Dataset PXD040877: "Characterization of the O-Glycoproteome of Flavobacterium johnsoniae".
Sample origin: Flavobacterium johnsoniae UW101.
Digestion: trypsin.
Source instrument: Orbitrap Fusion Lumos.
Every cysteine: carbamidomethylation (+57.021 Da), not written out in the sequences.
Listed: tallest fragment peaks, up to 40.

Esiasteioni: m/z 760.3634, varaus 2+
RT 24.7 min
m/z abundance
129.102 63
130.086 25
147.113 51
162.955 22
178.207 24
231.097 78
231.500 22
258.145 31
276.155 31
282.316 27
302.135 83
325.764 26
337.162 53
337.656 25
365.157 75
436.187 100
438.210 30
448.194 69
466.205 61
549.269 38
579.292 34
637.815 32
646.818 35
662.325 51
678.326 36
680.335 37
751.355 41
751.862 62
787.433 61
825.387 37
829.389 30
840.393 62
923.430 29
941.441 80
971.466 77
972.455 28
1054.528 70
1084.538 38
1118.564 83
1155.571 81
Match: [+26.0157]-GGSHTLTYQICEK
Assignment confidence: 90%
Other possibilities: none found
Modifications: an acetaldehyde adduct on the N-terminus | Calculated monoisotopic mass: 1518.7137 Da | Precursor error: -0.9 ppm | Bond coverage: 9 of 12 | Source protein: Conserved repeat domain protein (Fjoh_3952, A5FCV7) | Position in protein: 2937-2949
Peak identities: y1 +K 147.11; y2 +E 276.16; y3 +C 436.19; y4 +I 549.27; y6 +YQ 840.39; y7 +T 941.44; y8 +L 1054.53; y9 +T 1155.57; y10++ +H 646.82; b4 365.16; b5 +T 466.21; b6 +L 579.29; b7 +T 680.34; b9 +YQ 971.47; b10 +I 1084.54; y1-H2O 129.10; y1-NH3 130.09; y2-H2O 258.15; y7-H2O 923.43; y10-H2O++ 637.82; b5-H2O 448.19; b7-H2O 662.33; b8-H2O 825.39; a4 337.16; a5 438.21; precursor-H2O++ 751.36; precursor-H2O++ isotope 751.86